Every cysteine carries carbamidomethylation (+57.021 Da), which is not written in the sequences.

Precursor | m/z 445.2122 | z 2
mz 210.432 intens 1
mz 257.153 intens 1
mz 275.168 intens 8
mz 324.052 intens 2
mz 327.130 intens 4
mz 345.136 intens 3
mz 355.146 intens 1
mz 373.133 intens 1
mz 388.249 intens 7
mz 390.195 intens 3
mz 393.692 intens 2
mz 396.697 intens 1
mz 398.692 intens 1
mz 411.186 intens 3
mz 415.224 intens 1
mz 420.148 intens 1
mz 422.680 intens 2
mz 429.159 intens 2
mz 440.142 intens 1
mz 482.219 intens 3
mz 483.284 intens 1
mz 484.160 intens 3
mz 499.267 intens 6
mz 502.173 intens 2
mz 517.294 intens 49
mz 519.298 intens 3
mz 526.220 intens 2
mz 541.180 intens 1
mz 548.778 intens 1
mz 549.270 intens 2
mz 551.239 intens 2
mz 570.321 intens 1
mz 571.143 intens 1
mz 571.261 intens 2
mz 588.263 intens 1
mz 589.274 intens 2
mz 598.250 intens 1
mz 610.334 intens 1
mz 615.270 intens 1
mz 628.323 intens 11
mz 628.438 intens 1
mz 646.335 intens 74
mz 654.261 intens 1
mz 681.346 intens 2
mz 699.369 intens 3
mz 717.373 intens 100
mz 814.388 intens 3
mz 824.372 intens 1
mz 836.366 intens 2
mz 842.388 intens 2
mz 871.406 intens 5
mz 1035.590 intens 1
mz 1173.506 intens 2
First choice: GDAEELGAK (prob. 0.99)
Chemical formula: C36H60N10O16
Calculated monoisotopic mass: 888.4189 Da
Mass error: -10.1 ppm
Protein match: Uncharacterized protein (PDIGIT_LOCUS7175, A0A9W4UFV2)
Position in protein: 617-625
Protein's organism: Periconia digitata
Stretches of unproven order: G1-D2, G7-K9
Peak labels: y3 = 275.168 | y4 = 388.249 | y5 = 517.294 | y6 = 646.335 | y7 = 717.373 | b4 = 373.133 | b5 = 502.173 | y6-H2O = 628.323 | y7-H2O = 699.369 | y8-H2O = 814.388 | b5-H2O = 484.160 | b7-H2O = 654.261 | a4 = 345.136

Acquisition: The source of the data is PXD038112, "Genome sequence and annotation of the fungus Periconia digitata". Material from Periconia digitata was analysed. Sample details: strain: Y3 (CNCM I-4278); material: mycelium. The digestion used trypsin. Spectra were acquired on timsTOF Pro.